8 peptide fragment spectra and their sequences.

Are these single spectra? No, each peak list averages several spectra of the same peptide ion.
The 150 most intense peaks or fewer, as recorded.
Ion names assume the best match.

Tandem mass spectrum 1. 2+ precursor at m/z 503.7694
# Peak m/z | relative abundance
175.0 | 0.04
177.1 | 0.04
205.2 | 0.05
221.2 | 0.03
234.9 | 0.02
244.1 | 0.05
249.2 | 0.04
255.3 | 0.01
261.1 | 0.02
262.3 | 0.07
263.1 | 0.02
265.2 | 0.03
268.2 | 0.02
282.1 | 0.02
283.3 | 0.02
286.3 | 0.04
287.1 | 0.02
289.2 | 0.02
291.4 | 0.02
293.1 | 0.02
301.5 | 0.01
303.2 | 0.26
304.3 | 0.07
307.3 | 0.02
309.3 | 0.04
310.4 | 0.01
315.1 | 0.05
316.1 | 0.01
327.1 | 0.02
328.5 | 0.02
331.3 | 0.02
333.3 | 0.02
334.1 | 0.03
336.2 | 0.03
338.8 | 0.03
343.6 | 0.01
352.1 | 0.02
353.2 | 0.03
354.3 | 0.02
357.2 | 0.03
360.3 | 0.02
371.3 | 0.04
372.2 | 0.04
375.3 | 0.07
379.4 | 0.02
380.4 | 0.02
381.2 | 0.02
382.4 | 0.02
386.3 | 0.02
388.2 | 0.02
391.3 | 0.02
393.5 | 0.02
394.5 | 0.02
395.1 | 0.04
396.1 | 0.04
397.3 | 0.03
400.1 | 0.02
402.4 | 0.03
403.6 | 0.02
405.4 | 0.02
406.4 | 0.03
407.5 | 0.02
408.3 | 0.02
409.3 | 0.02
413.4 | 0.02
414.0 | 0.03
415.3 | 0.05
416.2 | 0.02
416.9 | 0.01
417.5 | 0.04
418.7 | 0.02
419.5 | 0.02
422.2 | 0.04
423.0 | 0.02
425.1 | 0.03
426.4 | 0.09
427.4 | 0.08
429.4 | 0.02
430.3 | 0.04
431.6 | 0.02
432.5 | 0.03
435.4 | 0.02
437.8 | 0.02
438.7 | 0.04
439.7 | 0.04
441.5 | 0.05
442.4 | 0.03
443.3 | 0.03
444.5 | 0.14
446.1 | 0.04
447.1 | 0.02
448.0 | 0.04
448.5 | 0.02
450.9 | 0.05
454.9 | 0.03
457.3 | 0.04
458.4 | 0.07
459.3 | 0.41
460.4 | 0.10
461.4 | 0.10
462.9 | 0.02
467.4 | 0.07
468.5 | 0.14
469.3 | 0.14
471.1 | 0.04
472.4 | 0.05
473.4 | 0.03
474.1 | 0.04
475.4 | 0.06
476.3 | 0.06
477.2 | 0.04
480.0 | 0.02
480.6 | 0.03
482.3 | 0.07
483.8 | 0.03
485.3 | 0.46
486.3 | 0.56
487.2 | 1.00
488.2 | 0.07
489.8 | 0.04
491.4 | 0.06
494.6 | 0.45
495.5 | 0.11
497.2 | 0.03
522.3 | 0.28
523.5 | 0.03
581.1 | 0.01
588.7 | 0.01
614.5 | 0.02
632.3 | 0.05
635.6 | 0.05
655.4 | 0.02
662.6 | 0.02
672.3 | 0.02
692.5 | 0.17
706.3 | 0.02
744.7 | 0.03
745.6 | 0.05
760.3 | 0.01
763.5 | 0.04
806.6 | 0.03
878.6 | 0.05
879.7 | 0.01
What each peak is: 262.3 is y_2, 375.3 is y_3, 522.3 is y_4, 692.5 is y_6, 763.5 is y_7, 878.6 is y_8, 468.5 is y_9^2, 244.1 is b_3, 315.1 is b_4, 372.2 is b_5, 485.3 is b_6, 632.3 is b_7, 459.3 is y_9-H2O^2, 494.6 is precursor-H2O^2, 879.7 is y_8+i
Leading candidate: AGDAGIFISR
ID confidence: 0.99
Also possible: none in contention
Explained intensity: 28% | Order not fixed by the main ion series: S9-R10

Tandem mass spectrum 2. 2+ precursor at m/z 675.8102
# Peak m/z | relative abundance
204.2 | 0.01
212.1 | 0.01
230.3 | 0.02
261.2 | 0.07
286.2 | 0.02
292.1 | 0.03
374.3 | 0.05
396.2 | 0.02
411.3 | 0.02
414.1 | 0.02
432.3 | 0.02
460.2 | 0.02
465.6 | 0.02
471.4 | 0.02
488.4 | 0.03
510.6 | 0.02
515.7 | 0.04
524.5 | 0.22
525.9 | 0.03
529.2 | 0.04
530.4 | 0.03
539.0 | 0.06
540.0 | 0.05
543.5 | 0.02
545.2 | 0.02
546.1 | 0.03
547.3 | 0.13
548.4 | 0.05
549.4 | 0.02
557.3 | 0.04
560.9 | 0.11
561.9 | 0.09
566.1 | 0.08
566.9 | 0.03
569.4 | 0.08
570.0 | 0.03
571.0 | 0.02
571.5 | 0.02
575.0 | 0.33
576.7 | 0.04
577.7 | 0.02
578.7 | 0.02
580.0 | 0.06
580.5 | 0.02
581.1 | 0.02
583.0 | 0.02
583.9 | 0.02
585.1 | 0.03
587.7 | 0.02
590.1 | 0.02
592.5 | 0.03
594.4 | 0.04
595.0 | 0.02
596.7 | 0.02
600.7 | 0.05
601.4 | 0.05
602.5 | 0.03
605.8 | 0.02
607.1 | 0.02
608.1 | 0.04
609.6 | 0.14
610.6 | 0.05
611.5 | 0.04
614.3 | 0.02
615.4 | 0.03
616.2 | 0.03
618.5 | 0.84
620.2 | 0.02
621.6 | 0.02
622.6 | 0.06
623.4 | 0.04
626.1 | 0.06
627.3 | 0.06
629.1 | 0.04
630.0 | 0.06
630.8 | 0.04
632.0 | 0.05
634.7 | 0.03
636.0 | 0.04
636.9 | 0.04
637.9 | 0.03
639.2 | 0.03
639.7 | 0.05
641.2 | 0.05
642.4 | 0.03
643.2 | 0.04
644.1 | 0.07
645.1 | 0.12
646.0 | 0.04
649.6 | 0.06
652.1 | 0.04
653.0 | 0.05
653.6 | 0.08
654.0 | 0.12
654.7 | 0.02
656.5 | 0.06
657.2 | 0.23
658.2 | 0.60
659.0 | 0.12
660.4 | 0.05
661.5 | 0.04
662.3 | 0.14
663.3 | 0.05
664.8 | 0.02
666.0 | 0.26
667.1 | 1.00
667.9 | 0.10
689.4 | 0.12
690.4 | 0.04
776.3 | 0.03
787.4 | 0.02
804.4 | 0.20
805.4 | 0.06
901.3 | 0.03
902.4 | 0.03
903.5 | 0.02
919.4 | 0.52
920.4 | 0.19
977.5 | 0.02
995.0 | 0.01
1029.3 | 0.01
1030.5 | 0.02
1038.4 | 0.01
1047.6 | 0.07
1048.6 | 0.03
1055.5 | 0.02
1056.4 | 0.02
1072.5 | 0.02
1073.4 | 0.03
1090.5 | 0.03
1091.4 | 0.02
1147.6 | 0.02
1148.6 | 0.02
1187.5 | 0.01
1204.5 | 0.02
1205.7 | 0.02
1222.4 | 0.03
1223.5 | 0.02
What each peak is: 204.2 is y_2, 261.2 is y_3, 374.3 is y_4, 488.4 is y_5, 689.4 is y_7, 804.4 is y_8, 919.4 is y_9, 1047.6 is y_10, 524.5 is y_10^2, 1148.6 is y_11, 575.0 is y_11^2, 618.5 is y_12^2, 432.3 is b_4, 547.3 is b_5, 662.3 is b_6, 776.3 is b_7, 977.5 is b_9, 1090.5 is b_10, 1204.5 is b_12, 557.3 is y_6-H2O, 787.4 is y_8-NH3, 902.4 is y_9-NH3, 1030.5 is y_10-NH3, 609.6 is y_12-H2O^2, 286.2 is b_3-H2O, 529.2 is b_5-H2O, 1072.5 is b_10-H2O, 667.1 is precursor-H2O^2, 548.4 is b_5+i, 663.3 is b_6+i, 690.4 is y_7+i, 805.4 is y_8+i, 903.5 is y_9-NH3+i, 920.4 is y_9+i, 1048.6 is y_10+i, 1091.4 is b_10+i
Leading candidate: DSTKDDNSNLGGK
ID confidence: 0.99
Also possible: none in contention
Explained intensity: 49% | Order not fixed by the main ion series: none

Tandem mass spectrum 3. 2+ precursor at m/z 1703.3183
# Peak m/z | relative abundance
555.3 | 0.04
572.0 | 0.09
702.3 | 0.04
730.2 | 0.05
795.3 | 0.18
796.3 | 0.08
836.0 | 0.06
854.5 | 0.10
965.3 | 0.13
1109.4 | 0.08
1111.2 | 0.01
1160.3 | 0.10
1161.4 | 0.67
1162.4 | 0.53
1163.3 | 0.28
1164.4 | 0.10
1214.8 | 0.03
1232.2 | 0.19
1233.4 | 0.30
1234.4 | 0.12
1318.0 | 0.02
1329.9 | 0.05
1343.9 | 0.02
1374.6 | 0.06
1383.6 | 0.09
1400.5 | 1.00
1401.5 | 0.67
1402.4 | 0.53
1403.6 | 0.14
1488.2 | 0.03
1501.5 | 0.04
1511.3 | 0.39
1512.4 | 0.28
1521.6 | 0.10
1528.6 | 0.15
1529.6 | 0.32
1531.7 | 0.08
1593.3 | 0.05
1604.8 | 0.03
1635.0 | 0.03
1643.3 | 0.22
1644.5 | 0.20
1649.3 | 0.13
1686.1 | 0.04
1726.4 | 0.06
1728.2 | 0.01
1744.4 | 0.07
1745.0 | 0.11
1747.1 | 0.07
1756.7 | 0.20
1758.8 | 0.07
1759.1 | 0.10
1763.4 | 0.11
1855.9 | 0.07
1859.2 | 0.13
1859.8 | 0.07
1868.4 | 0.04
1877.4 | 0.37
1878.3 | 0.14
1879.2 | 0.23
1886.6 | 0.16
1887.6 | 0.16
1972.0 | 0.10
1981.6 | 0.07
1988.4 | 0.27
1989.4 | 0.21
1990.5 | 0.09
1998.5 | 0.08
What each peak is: 795.3 is y_8, 965.3 is y_10, 1161.4 is y_12, 1232.2 is y_13, 1400.5 is y_15, 1528.6 is y_16, 1756.7 is y_18, 1329.9 is y_26^2, 1649.3 is b_15, 1877.4 is b_17, 1383.6 is y_15-NH3, 730.2 is b_7-NH3, 1374.6 is b_13-H2O, 1859.8 is b_17-H2O, 796.3 is y_8+i, 1162.4 is y_12+i, 1401.5 is y_15+i, 1878.3 is b_17+i
Leading candidate: AGNLYDISEDNSLQELDQPAAPVAVTSNASSTK
ID confidence: 0.90
Also possible: none in contention
Explained intensity: 44% | Order not fixed by the main ion series: A1-I7, S8-E15, L16-D17, P19-A20, P22-V23, A24-V25, T26-K33

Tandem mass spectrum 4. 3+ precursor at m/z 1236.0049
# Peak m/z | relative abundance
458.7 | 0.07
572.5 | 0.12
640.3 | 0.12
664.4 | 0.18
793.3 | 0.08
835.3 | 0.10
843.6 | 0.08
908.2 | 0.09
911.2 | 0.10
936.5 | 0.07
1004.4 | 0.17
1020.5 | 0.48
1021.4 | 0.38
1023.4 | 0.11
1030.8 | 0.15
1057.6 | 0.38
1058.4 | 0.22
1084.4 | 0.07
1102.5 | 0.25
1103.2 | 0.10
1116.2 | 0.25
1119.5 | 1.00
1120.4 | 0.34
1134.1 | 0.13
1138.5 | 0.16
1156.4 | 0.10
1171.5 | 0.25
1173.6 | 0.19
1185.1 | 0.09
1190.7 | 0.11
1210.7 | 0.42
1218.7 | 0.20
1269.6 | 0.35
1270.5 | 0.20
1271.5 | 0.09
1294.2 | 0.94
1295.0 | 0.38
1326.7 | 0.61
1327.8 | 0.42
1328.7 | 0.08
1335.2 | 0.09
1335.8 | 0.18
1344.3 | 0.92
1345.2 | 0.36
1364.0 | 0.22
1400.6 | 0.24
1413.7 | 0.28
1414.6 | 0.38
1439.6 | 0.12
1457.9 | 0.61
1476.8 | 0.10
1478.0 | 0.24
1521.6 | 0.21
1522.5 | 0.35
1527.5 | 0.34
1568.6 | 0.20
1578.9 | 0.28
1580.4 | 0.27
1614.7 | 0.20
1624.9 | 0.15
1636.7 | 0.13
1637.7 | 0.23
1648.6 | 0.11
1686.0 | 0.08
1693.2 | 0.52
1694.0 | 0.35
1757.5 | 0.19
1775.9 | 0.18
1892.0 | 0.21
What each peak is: 1057.6 is y_9, 1269.6 is y_11, 1326.7 is y_12, 1413.7 is y_13, 1030.8 is y_19^2, 1294.2 is y_24^2, 1400.6 is y_26^2, 664.4 is b_6, 793.3 is b_7, 1020.5 is b_9, 1119.5 is b_10, 1476.8 is b_13, 1190.7 is b_22^2, 936.5 is y_17-H2O^2, 1102.5 is b_10-NH3, 843.6 is b_16-H2O^2, 1757.5 is b_33-H2O^2, 1335.2 is y_25-NH3^2 or y_25-H2O^2, 1693.2 is y_31^2 or b_32^2, 1021.4 is b_9+i, 1058.4 is y_9+i, 1120.4 is b_10+i, 1270.5 is y_11+i, 1327.8 is y_12+i
Leading candidate: AHLNDLENIVPFLGIGLLYSLSGPDLSTALIHFR
ID confidence: 0.90
Also possible: none in contention
Explained intensity: 44% | Order not fixed by the main ion series: A1-L6, P11-L13, G14-I15, G16-L21, P24-D25, L26-R34

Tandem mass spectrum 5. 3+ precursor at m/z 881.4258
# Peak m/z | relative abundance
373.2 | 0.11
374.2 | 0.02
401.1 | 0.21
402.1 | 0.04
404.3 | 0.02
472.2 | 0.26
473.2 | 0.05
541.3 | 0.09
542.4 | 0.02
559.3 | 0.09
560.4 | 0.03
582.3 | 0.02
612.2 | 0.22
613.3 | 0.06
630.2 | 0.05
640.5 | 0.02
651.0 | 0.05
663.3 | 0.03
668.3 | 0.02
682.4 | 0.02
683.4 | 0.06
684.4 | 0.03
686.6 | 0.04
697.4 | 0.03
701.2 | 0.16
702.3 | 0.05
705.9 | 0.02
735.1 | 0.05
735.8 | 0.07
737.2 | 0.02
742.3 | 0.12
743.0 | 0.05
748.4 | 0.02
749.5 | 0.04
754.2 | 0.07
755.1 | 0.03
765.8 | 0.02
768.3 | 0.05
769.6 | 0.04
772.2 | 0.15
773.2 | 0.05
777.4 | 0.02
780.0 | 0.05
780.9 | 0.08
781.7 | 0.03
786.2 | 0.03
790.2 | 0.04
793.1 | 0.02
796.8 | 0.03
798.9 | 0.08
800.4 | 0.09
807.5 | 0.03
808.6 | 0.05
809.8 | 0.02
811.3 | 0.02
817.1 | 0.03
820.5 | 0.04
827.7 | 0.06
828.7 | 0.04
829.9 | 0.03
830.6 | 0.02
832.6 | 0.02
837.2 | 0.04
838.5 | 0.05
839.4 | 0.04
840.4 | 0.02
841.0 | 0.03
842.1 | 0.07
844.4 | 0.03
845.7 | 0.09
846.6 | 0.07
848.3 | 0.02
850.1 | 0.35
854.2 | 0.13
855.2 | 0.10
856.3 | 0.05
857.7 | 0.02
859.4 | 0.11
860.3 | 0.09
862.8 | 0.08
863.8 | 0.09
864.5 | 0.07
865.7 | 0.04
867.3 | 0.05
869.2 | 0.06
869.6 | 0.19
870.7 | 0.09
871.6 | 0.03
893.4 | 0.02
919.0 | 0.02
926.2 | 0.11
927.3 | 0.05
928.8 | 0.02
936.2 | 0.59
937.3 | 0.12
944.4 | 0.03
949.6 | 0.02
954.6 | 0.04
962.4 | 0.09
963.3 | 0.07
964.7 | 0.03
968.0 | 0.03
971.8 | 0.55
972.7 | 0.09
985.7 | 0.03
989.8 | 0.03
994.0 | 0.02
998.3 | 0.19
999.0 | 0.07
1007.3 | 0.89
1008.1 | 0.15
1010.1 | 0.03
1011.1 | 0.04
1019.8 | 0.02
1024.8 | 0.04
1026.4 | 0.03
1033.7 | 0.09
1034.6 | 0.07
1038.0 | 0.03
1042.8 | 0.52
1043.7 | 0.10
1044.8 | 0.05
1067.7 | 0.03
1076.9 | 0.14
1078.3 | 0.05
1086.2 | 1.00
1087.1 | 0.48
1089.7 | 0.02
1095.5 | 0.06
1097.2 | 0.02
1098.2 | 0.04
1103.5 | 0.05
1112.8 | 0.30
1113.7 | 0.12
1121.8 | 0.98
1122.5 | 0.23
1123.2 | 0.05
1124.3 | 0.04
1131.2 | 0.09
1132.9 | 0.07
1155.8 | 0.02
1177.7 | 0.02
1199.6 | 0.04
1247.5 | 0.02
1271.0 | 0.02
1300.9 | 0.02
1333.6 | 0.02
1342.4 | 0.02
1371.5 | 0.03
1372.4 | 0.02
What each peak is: 404.3 is y_4, 697.4 is y_7, 768.3 is y_8, 1199.6 is y_12, 800.4 is y_16^2, 850.1 is y_17^2, 936.2 is y_19^2, 971.8 is y_20^2, 1007.3 is y_21^2, 1042.8 is y_22^2, 1086.2 is y_23^2, 1121.8 is y_24^2, 401.1 is b_4, 472.2 is b_5, 559.3 is b_6, 630.2 is b_7, 701.2 is b_8, 772.2 is b_9, 944.4 is b_11, 962.4 is y_20-H2O^2, 1033.7 is y_22-H2O^2, 541.3 is b_6-H2O, 612.2 is b_7-H2O, 373.2 is a_4, 402.1 is b_4+i, 473.2 is b_5+i, 542.4 is b_6-H2O+i, 560.4 is b_6+i, 613.3 is b_7-H2O+i, 702.3 is b_8+i, 773.2 is b_9+i
Leading candidate: C(+39.99)SGIASAAATAVEVATSTGWAGHVAGTR
ID confidence: 0.99
Also possible: none in contention
Explained intensity: 51% | Order not fixed by the main ion series: C1-I4, T10-A11, E13-T16, S17-W20, G22-V24, A25-R28

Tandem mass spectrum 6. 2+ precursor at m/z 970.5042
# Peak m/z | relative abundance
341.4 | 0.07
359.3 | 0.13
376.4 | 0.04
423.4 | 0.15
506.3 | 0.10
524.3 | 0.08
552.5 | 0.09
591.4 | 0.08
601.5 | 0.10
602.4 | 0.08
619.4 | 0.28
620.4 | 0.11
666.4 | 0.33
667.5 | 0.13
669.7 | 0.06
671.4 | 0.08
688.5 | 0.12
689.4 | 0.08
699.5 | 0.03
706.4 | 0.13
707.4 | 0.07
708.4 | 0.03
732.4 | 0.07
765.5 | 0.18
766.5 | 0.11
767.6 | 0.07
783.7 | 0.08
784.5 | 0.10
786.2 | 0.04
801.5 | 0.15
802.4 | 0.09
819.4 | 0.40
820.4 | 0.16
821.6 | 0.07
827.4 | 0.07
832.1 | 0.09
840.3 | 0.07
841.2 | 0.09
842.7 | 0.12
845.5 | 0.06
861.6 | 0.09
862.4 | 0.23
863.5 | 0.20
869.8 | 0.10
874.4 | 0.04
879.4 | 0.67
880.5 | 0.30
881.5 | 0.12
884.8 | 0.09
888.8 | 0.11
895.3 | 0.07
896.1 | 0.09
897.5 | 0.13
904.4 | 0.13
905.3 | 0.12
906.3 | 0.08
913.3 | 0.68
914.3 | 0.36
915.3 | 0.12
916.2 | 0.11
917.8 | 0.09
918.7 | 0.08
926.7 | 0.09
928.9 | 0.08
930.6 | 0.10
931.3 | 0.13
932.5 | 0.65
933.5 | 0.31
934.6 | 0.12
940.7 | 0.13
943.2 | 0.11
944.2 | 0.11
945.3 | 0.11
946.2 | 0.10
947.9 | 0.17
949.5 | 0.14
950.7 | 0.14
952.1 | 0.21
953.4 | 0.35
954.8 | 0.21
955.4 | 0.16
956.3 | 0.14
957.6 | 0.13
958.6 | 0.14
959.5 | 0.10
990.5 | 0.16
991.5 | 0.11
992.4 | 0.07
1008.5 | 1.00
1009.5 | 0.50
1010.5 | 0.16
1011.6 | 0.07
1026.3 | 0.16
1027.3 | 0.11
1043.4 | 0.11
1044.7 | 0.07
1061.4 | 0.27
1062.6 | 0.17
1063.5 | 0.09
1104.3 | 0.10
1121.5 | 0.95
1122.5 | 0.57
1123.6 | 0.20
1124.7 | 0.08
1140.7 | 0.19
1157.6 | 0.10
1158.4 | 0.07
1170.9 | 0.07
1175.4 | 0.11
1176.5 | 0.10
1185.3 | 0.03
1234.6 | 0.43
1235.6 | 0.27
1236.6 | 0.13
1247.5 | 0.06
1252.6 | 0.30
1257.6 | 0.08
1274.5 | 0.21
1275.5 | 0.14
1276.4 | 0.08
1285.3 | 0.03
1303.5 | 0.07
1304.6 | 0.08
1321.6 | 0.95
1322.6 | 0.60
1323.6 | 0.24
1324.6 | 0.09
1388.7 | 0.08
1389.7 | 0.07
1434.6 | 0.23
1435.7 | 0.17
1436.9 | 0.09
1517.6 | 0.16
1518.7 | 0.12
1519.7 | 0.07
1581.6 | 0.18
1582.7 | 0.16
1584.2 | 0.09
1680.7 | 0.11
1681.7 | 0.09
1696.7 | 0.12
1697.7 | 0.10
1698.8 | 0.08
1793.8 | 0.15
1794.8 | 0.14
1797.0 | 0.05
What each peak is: 423.4 is y_3, 666.4 is y_5, 765.5 is y_6, 879.4 is y_7, 1008.5 is y_8, 1121.5 is y_9, 1234.6 is y_10, 1321.6 is y_11, 1434.6 is y_12, 1581.6 is y_13, 1696.7 is y_14, 913.3 is y_15^2, 506.3 is b_4, 619.4 is b_5, 706.4 is b_6, 819.4 is b_7, 932.5 is b_8, 1061.4 is b_9, 1175.4 is b_10, 1274.5 is b_11, 1388.7 is b_12, 1517.6 is b_13, 1680.7 is b_14, 1793.8 is b_15, 862.4 is y_7-NH3, 1303.5 is y_11-H2O, 1304.6 is y_11-NH3, 801.5 is b_7-H2O, 1043.4 is b_9-H2O, 1157.6 is b_10-H2O, 1257.6 is b_11-NH3, 591.4 is a_5, 620.4 is b_5+i, 667.5 is y_5+i, 707.4 is b_6+i, 766.5 is y_6+i, 820.4 is b_7+i, 880.5 is y_7+i, 933.5 is b_8+i, 1009.5 is y_8+i, 1062.6 is b_9+i, 1122.5 is y_9+i, 1176.5 is b_10+i, 1235.6 is y_10+i, 1275.5 is b_11+i, 1322.6 is y_11+i, 1389.7 is b_12+i, 1435.7 is y_12+i, 1518.7 is b_13+i, 1582.7 is y_13+i, 1681.7 is b_14+i, 1697.7 is y_14+i, 1794.8 is b_15+i
Leading candidate: DKDFLSLIENVNEYIK
ID confidence: 0.99
Also possible: none in contention
Explained intensity: 57% | Order not fixed by the main ion series: none

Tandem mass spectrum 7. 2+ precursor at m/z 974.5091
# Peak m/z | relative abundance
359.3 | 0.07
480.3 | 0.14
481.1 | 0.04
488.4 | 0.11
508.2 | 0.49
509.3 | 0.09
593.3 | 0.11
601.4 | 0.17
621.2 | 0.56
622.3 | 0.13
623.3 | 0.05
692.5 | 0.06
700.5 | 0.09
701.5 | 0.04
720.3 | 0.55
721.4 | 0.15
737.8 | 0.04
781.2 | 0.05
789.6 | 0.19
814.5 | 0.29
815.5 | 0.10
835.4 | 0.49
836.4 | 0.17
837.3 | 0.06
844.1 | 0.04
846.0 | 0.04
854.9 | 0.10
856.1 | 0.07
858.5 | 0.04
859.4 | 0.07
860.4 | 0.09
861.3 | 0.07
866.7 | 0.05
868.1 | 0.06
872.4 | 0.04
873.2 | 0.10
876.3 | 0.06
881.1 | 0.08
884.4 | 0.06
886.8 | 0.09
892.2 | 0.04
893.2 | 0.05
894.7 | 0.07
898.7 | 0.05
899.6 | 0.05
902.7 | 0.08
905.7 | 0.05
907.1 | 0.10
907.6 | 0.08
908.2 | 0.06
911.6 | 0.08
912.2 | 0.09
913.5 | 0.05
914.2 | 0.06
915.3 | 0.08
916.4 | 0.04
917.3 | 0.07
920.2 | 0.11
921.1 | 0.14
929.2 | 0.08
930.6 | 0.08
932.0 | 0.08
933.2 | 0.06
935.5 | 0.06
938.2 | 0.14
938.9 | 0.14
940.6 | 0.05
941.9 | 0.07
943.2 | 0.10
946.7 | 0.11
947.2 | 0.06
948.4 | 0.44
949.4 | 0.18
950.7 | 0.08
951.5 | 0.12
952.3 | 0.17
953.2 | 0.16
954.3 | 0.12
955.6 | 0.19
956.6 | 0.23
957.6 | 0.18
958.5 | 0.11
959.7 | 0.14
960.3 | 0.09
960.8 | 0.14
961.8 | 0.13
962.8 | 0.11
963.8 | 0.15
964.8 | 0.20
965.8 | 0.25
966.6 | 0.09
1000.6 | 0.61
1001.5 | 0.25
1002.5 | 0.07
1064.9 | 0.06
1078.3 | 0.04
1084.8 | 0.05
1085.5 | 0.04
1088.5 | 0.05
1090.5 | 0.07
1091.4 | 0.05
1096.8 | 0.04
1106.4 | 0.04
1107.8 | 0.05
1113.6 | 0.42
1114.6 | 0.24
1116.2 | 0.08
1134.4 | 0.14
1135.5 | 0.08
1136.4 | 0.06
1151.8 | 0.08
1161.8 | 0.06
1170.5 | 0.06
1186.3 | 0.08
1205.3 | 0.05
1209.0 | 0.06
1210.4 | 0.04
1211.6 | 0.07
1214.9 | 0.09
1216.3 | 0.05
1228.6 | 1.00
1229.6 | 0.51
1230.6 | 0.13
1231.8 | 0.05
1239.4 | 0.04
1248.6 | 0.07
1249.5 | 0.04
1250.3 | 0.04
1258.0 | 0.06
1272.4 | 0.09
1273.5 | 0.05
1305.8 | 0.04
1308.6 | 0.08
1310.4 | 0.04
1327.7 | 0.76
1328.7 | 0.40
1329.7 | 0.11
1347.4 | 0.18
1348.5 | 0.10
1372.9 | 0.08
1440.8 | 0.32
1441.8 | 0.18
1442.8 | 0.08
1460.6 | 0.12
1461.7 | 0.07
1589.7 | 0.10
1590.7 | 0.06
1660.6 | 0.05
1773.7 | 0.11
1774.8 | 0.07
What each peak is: 359.3 is y_3, 601.4 is y_5, 700.5 is y_6, 814.5 is y_7, 1000.6 is y_8, 1113.6 is y_9, 1228.6 is y_10, 1327.7 is y_11, 1440.8 is y_12, 789.6 is y_13^2, 846.0 is y_14^2, 508.2 is b_4, 621.2 is b_5, 720.3 is b_6, 835.4 is b_7, 948.4 is b_8, 1134.4 is b_9, 1248.6 is b_10, 1460.6 is b_12, 1589.7 is b_13, 1211.6 is y_10-NH3, 593.3 is a_5, 509.3 is b_4+i, 622.3 is b_5+i, 701.5 is y_6+i, 721.4 is b_6+i, 815.5 is y_7+i, 836.4 is b_7+i, 949.4 is b_8+i, 1001.5 is y_8+i, 1114.6 is y_9+i, 1135.5 is b_9+i, 1229.6 is y_10+i, 1249.5 is b_10+i, 1328.7 is y_11+i, 1441.8 is y_12+i, 1461.7 is b_12+i, 1590.7 is b_13+i
Leading candidate: C(+39.99)NLHLVDIWNVIEALR
ID confidence: 0.99
Also possible: none in contention
Explained intensity: 51% | Order not fixed by the main ion series: C1-N2, A14-R16

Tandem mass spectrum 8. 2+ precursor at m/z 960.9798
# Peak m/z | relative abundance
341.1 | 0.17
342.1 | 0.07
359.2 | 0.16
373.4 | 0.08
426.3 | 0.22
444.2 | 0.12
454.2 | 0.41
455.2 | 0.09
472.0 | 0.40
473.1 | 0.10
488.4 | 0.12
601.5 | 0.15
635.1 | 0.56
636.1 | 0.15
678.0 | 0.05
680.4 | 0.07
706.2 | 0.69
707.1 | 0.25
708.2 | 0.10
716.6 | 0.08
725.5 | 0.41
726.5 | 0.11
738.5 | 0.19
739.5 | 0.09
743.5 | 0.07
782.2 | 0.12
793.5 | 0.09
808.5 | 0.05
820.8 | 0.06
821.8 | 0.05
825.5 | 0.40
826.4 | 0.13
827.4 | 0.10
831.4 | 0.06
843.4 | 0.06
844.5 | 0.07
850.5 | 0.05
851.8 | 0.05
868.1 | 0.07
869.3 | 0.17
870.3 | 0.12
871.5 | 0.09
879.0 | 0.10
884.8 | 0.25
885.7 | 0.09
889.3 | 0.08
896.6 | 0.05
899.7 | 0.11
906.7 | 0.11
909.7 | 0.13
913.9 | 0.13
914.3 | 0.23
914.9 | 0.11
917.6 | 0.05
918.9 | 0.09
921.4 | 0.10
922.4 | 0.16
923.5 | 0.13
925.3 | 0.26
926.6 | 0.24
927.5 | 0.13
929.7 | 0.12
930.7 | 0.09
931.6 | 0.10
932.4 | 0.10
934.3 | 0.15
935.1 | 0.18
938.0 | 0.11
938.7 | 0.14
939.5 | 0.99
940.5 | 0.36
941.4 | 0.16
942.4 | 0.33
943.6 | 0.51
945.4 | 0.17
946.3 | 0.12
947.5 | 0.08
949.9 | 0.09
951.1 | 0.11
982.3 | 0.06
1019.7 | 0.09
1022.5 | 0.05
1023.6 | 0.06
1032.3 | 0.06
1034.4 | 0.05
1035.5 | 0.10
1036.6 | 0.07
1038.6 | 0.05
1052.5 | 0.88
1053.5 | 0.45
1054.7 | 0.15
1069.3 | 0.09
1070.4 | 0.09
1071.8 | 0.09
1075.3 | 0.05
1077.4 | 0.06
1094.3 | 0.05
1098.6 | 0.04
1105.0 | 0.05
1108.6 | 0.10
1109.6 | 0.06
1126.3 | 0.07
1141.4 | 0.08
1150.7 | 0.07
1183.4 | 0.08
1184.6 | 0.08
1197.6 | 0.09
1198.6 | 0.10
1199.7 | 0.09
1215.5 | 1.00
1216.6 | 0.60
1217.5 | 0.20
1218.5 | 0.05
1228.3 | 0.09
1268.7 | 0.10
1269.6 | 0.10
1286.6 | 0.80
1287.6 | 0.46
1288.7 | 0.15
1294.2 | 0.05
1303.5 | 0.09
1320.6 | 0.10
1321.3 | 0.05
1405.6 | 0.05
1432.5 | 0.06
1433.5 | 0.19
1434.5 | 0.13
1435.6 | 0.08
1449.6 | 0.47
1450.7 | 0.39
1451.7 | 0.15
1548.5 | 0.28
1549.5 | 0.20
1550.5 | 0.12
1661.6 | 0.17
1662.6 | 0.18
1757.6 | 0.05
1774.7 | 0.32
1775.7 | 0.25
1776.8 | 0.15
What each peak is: 939.5 is y_8, 1052.5 is y_9, 1215.5 is y_10, 1286.6 is y_11, 1449.6 is y_12, 725.5 is y_12^2, 889.3 is y_15^2, 472.0 is b_4, 635.1 is b_5, 706.2 is b_6, 869.3 is b_7, 982.3 is b_8, 1183.4 is b_10, 1433.5 is b_12, 1548.5 is b_13, 1661.6 is b_14, 1774.7 is b_15, 921.4 is y_8-H2O, 922.4 is y_8-NH3, 1034.4 is y_9-H2O, 1303.5 is b_11-NH3, 1757.6 is b_15-NH3, 1405.6 is a_12, 825.5 is y_14^2 or y_7, 473.1 is b_4+i, 636.1 is b_5+i, 707.1 is b_6+i, 870.3 is b_7+i, 940.5 is y_8+i, 1053.5 is y_9+i, 1216.6 is y_10+i, 1287.6 is y_11+i, 1434.5 is b_12+i, 1450.7 is y_12+i, 1549.5 is b_13+i, 1662.6 is b_14+i, 1775.7 is b_15+i
Leading candidate: C(+39.99)QSIYAYLNSHLDLIK
ID confidence: 0.99
Also possible: none in contention
Explained intensity: 51% | Order not fixed by the main ion series: Q2-I4, N9-S10, H11-L12

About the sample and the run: Sample species: Rattus norvegicus. Fragmentation used: CID. MS2 resolution: low (0.5 m/z tolerance).